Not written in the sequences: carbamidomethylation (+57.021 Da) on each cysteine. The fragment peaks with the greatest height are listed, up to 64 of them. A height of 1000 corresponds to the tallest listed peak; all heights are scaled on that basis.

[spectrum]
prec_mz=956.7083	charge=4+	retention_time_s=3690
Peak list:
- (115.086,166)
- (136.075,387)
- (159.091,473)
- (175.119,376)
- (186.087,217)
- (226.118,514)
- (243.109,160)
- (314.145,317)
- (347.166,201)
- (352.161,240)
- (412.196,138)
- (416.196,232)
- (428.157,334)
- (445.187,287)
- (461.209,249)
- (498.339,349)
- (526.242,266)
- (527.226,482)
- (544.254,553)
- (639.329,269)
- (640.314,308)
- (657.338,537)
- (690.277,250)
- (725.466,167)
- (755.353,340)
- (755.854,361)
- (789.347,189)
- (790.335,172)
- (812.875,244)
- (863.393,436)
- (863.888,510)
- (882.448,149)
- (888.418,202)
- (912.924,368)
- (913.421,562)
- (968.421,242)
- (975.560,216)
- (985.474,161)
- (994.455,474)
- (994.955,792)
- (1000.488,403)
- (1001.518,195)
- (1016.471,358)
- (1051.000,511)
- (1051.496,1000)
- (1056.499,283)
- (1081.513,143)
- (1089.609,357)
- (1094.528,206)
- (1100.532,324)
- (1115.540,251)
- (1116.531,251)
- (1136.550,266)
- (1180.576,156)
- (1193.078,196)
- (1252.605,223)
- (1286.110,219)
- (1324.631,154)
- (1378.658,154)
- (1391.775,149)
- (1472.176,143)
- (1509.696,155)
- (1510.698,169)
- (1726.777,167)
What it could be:
1. QNAMVLPQWNAN[Deamidated]ANAVLYVTDGEAHVQVVNDNGDR (0.65)
2. QNAMVLPQWN[Deamidated]ANANAVLYVTDGEAHVQVVNDNGDR (0.15)
3. QNAMVLPQWNANAN[Deamidated]AVLYVTDGEAHVQVVNDNGDR (0.10)
4. QNAMVLPQWNANANAVLYVTDGEAHVQVVNDNGDR via the M+1 peak (0.05)
Neutral mass: 3822.804 Da
Marked peaks for the leading candidate:
136.075 → imm(Y)
159.091 → imm(W)
175.119 → y1
186.087 → NA internal
226.118 → PQ internal
243.109 → b2
314.145 → b3
347.166 → y3
412.196 → PQW internal
416.196 → NAMV internal
428.157 → b4-NH3
445.187 → b4
461.209 → y4
526.242 → b5-H2O
527.226 → b5-NH3
544.254 → b5
639.329 → b6-H2O
640.314 → b6-NH3
657.338 → b6
690.277 → y6
755.353 → y14++
755.854 → y14++ M+1
789.347 → y7
812.875 → y15++
863.393 → y16++
863.888 → y16++ M+1
882.448 → b8
888.418 → y8
912.924 → y17++
913.421 → y17++ M+1
994.455 → y18++
994.955 → y18++ M+1
1016.471 → y9
1051.000 → y19++
1051.496 → b9-NH3
1056.499 → y29+++
1100.532 → y20++
1115.540 → y10
1193.078 → y22++
1252.605 → y11
1286.110 → y24++
1378.658 → y26++
1509.696 → y14
1510.698 → y14 M+1

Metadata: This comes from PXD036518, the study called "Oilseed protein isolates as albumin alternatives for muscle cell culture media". Experimental condition: organism: Brassica napus; material: rapeseed protein isolate; extract: alkaline extraction, acid precipitation, soluble at pH 7.2, ultrafiltration 3 kDa. Digest: trypsin. Peptides were fragmented with HCD and the spectra were recorded on Orbitrap Exploris 480.